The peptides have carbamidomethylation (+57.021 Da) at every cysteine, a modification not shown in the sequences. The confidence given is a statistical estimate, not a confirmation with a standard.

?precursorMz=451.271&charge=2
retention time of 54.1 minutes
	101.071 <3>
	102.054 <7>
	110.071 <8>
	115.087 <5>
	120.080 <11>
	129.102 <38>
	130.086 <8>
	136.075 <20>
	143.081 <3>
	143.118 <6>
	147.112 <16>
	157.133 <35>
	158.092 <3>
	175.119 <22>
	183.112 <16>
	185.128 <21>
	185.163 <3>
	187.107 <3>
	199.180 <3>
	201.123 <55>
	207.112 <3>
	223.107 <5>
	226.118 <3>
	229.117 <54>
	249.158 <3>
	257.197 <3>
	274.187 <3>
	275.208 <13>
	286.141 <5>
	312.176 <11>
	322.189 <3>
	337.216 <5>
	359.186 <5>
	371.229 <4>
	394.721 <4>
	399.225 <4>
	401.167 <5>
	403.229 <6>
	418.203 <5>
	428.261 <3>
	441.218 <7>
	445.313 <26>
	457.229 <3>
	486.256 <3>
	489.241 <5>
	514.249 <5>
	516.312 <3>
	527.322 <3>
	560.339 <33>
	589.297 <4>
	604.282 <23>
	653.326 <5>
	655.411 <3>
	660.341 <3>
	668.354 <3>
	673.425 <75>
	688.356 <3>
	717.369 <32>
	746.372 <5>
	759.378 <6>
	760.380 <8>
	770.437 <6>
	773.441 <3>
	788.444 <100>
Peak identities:
y1	147.112
y2	275.208
y4	445.313
y5	560.339
y6	673.425
y6^2+	337.216
y7	788.444
b2	229.117
b4	457.229
b5	514.249
y1-H2O	129.102
y1-NH3	130.086
y2-H2O	257.197
y6-H2O	655.411
y7-H2O	770.437
a2	201.123
a5	486.256
int(LDG)	286.141
int(LDGL)	399.225
int(DLDG)	401.167
Rank 1: LDLDGLKK (prob. 0.90) or IDLDGLKK (prob. 0.10)
Mods: none; Elemental formula: C40H72N10O13; Matched intensity: 58%; Cleavages seen: 7 of 7; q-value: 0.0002; Observed mass: 900.527 Da; Order not shown by the fragments: none

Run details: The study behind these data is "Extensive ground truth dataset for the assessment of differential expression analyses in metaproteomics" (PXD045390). Protease: trypsin. The peptide ions were fragmented by HCD; the mass spectrometer was Orbitrap Exploris 480.